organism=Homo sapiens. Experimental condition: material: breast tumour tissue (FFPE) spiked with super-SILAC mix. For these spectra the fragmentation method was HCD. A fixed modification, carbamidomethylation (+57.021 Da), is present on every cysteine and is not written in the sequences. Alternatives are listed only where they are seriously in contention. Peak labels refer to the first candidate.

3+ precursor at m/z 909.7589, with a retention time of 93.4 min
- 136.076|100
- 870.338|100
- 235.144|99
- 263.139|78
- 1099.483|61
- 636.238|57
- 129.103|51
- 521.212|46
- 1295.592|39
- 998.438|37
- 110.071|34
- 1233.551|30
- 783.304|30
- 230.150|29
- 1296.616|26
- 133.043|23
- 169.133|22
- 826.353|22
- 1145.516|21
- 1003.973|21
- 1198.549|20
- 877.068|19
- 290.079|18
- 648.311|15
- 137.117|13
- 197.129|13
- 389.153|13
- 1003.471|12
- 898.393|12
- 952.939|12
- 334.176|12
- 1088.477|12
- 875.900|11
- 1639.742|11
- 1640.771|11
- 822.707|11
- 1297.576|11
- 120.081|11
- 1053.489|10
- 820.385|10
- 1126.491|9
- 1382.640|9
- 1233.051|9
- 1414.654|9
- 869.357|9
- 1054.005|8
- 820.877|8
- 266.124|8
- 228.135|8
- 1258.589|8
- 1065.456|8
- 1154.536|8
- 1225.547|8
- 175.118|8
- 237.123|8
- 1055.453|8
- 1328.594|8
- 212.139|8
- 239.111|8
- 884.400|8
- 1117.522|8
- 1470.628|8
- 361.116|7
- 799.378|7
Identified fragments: 521.212 -> y4 | 636.238 -> y5 +N(+0.98) | 783.304 -> y6 +F | 870.338 -> y7 +S | 998.438 -> y8 +K | 1099.483 -> y9 +T | 1198.549 -> y10 +V | 1295.592 -> y11 +P | 648.311 -> y11++ | 1382.640 -> y12 +S | 1639.742 -> y15 +GLS | 820.385 -> y15++ | 952.939 -> y17++ +HQ | 1003.471 -> y18++ +T | 1117.522 -> y20++ +EV | 1233.051 -> y22++ +AC | 263.139 -> b2 +VY | 334.176 -> b3 +A | 1088.477 -> b9 | 1145.516 -> b10 +G | 1258.589 -> b11 +L | 290.079 -> y2-H2O | 875.900 -> y16-NH3++ | 1328.594 -> b12-NH3 | 1414.654 -> b13-H2O | 235.144 -> a2 | 169.133 -> int PV-CO | 197.129 -> int PV | 212.139 -> int TK-H2O | 230.150 -> int TK | 239.111 -> int TH | 266.124 -> int HQ | 361.116 -> int ACE | 110.071 -> immonium H | 120.081 -> immonium F | 133.043 -> immonium C(cam) | 136.076 -> immonium Y | 1003.973 -> y18++ M+1
Hits:
* VYACEVTHQGLSSPVTKSFN(+0.98)RGEC (confidence 0.99)
Chemical formula: C115H179N33O40S2; Precursor error: +4.4 ppm; Intensity explained: 75%; Cleavages seen: 17 of 23; Observed mass: 2726.255 Da